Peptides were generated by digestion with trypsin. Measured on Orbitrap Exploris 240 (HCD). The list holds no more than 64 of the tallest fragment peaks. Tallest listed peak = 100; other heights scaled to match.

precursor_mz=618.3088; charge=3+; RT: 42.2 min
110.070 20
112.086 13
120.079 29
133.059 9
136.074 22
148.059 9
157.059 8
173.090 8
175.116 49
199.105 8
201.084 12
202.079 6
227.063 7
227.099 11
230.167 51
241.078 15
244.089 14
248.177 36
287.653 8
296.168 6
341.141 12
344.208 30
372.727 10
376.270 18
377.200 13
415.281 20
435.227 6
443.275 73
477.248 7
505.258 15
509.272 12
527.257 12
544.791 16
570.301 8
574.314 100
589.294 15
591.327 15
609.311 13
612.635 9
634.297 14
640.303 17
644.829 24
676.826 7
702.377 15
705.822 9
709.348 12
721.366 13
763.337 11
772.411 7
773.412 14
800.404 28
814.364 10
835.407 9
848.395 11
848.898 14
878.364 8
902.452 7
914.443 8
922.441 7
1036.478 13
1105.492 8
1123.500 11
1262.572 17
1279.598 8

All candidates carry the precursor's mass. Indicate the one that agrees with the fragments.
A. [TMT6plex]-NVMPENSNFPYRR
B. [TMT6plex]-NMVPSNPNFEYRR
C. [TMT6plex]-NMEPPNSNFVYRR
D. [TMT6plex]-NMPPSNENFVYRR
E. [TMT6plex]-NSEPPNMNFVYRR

A, which is [TMT6plex]-NVMPENSNFPYRR.

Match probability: 0.99
Interpreted peaks:
175.116 → y1
591.327 → y4
296.168 → y4^2+
527.257 → y8^2+
1279.598 → y10
640.303 → y10^2+
705.822 → y11^2+
344.208 → b1
443.275 → b2
574.314 → b3
800.404 → b5
914.443 → b6
477.248 → y3-17
287.653 → y4-17^2+
721.366 → y5-17
835.407 → y6-17
922.441 → y7-17
1036.478 → y8-17
1262.572 → y10-17
415.281 → a2
772.411 → a5
612.635 → precursor-17^3+
199.105 → internal-PE-28
202.079 → internal-NS
227.099 → internal-PE
244.089 → internal-EN
341.141 → internal-PEN
112.086 → immonium R-17
120.079 → immonium F
136.074 → immonium Y
230.167 → tag ion